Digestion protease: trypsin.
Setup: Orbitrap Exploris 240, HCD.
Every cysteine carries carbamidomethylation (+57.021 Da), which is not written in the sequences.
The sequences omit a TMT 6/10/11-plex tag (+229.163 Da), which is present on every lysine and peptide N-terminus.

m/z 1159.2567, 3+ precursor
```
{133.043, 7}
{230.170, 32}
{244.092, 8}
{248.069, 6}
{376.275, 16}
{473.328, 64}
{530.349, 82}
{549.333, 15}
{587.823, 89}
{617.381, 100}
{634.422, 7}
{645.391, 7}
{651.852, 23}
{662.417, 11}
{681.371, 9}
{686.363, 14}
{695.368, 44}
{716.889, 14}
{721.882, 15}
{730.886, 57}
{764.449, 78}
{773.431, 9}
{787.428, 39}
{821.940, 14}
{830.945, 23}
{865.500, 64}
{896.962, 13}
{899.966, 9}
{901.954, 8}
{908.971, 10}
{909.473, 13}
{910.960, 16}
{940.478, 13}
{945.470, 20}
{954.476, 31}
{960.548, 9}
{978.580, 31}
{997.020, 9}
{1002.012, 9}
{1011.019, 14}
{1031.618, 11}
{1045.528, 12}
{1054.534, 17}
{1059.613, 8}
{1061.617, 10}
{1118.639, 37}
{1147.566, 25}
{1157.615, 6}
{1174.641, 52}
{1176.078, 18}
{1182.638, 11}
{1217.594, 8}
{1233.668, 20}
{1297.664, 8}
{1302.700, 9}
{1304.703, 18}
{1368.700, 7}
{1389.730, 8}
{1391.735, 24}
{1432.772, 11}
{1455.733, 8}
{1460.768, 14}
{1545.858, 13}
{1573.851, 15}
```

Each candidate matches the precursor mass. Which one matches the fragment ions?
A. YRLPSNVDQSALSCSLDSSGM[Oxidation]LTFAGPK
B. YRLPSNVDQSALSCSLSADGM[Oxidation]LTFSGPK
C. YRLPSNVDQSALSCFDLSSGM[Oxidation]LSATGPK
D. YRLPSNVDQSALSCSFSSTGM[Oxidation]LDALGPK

Pick B, YRLPSNVDQSALSCSLSADGM[Oxidation]LTFSGPK.

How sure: very strong
Fragment assignments:
C(cam) immonium 133.043
intact tag 230.170
internal-DQ 244.092
internal-SC 248.069
y1 376.275
y2 473.328
y3 530.349
b2 549.333
b8++ 587.823
y4 617.381
a3 634.422
b3-NH3 645.391
b9++ 651.852
b3 662.417
b10-H2O++ 686.363
b10++ 695.368
b11-H2O++ 721.882
b11++ 730.886
y5 764.449
b12++ 787.428
b13-H2O++ 821.940
b13++ 830.945
y6 865.500
b14-H2O++ 901.954
b14++ 910.960
b15-H2O++ 945.470
b15++ 954.476
b6 960.548
y7 978.580
b16-H2O++ 1002.012
b16++ 1011.019
a7 1031.618
b17-H2O++ 1045.528
b17++ 1054.534
b7 1059.613
y8-CH4SO 1061.617
y9-CH4SO 1118.639
b19++ 1147.566
b8-NH3 1157.615
b8 1174.641
b20++ 1176.078
y9 1182.638
y10-CH4SO 1233.668
y10 1297.664
b9 1302.700
y11-CH4SO 1304.703
y11 1368.700
b10 1389.730
y12-CH4SO 1391.735
a11 1432.772
y12 1455.733
b11 1460.768
a12 1545.858
b12 1573.851